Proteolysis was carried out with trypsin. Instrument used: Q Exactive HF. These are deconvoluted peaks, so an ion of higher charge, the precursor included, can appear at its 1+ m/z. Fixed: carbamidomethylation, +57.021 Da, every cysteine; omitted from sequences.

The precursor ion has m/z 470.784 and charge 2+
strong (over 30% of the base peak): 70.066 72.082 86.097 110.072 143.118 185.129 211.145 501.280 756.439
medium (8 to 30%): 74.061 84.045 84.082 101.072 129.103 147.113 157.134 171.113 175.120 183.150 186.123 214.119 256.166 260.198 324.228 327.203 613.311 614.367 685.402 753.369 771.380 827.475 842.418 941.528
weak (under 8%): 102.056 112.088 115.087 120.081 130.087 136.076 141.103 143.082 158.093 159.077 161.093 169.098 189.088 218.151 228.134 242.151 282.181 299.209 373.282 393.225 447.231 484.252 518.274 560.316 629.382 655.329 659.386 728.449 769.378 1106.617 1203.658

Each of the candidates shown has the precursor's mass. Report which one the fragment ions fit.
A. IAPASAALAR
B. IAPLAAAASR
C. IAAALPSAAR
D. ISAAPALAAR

C fits best. Count of matched b and y ions: 6 for A, 6 for B, 9 for C and 2 for D.

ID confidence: almost certain, 99%
Fragment annotation:
imm(P)	70.066
imm(L/I)	86.097
imm(R-NH3)	112.088
internal-AA-CO	115.087
internal-AA	143.082
a2	157.134
y1-NH3	158.093
internal-SA	159.077
y1	175.120
internal-LP-CO	183.150
b2	185.129
internal-LP	211.145
internal-AAA	214.119
b3	256.166
internal-ALP	282.181
a4	299.209
b4	327.203
y5-NH3	484.252
y5	501.280
y6	614.367
y7	685.402
y8	756.439
y9	827.475